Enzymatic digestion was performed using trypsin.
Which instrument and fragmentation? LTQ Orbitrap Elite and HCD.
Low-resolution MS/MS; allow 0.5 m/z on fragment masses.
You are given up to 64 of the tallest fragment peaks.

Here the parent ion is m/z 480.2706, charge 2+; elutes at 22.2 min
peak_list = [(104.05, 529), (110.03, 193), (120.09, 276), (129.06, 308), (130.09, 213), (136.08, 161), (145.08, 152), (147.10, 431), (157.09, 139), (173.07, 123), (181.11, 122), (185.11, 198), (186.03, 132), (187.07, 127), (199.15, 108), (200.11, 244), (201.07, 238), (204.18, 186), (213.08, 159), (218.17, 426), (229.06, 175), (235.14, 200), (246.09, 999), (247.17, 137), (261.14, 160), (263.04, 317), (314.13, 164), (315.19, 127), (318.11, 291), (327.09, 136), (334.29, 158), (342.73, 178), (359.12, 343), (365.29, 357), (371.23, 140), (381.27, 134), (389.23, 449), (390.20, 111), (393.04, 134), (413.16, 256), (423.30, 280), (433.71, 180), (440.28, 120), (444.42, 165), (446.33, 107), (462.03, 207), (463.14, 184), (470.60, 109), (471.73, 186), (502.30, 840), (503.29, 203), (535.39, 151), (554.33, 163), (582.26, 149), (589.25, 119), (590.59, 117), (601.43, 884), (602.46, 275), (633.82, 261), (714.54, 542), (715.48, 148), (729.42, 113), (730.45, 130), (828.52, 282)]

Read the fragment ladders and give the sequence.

Precursor at m/z 480.2706 and 2+, hence neutral mass 958.527 Da.

y series, read from the C-terminus, beginning at water plus a proton (19.018):
y1 147.10: +128.08 = K/Q
y2 204.18: +57.08 = G
y3 261.14: +56.96 = G
y4 318.11: +56.97 = G
y5 389.23: +71.12 = A
y6 502.30: +113.07 = L/I
y7 601.43: +99.13 = V
y8 714.54: +113.11 = L/I
y9 828.52: +113.98 = N
Difference between MH+ and the last y ion: 131.01 = M

With a proton (1.007) as the starting point, the b ladder from the N-terminus reads:
b2 246.09: +245.08 = possibly M + N (order not shown)
b3 359.12: +113.03 = L/I

It matches MNIVIAGGGK, which is 958.527 Da by calculation. The ladders do not distinguish L from I or K from Q.

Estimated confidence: 0.99
Fragment annotation:
mz,ion
147.10,y1
204.18,y2
261.14,y3
318.11,y4
389.23,y5
502.30,y6
601.43,y7
714.54,y8
828.52,y9
246.09,b2
359.12,b3
129.06,y1-H2O
229.06,b2-NH3
440.28,b4-H2O
554.33,b5-NH3
218.17,a2
390.20,y5 isotope
503.29,y6 isotope
602.46,y7 isotope
715.48,y8 isotope